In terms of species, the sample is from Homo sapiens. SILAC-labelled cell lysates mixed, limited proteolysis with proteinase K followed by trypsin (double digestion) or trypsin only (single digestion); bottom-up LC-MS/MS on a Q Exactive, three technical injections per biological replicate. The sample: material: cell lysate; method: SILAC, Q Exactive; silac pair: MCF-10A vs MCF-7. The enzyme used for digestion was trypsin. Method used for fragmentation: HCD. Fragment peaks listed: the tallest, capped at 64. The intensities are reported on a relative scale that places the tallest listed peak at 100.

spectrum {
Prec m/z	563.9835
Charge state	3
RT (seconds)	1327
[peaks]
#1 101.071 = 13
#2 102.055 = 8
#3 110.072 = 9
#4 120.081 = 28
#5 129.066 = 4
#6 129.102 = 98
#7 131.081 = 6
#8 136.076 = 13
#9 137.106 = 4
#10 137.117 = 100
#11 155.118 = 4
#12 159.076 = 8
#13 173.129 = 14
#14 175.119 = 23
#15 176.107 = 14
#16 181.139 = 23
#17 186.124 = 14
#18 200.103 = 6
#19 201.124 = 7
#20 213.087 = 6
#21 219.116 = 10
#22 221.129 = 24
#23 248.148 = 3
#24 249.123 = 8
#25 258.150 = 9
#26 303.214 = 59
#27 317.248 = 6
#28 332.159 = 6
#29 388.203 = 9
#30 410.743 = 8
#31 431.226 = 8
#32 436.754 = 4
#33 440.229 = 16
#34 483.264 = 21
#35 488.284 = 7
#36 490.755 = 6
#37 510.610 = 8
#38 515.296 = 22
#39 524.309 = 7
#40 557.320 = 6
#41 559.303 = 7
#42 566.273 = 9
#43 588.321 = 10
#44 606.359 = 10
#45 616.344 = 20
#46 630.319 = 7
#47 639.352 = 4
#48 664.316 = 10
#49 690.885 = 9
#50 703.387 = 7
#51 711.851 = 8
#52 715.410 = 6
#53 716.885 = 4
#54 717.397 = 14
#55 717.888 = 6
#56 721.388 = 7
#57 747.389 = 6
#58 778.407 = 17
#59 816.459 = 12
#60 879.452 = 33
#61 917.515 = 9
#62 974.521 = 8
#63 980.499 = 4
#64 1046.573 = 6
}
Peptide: AGKMSLKGTTVTPDKR [high]
PTMs: none; Chemical formula: C71H128N22O23S; Monoisotopic mass: 1688.9243 Da; Bonds covered: 12 of 15; From protein: Proteasomal ubiquitin receptor ADRM1 (ADRM1, Q16186); Protein positions: 28-43; Species: Homo sapiens; Precursor neutral mass: 1688.929 Da; Order not shown by the fragments: A1-G2, S5-L6, P13-D14
Marked peaks: 175.119: y1 | 303.214: y2 | 515.296: y4 | 258.150: y4^2 | 616.344: y5 | 715.410: y6 | 816.459: y7 | 917.515: y8 | 974.521: y9 | 717.397: y13^2 | 129.066: b2 | 388.203: b4 | 588.321: b6 | 120.081: b3-18^2 | 101.071: a2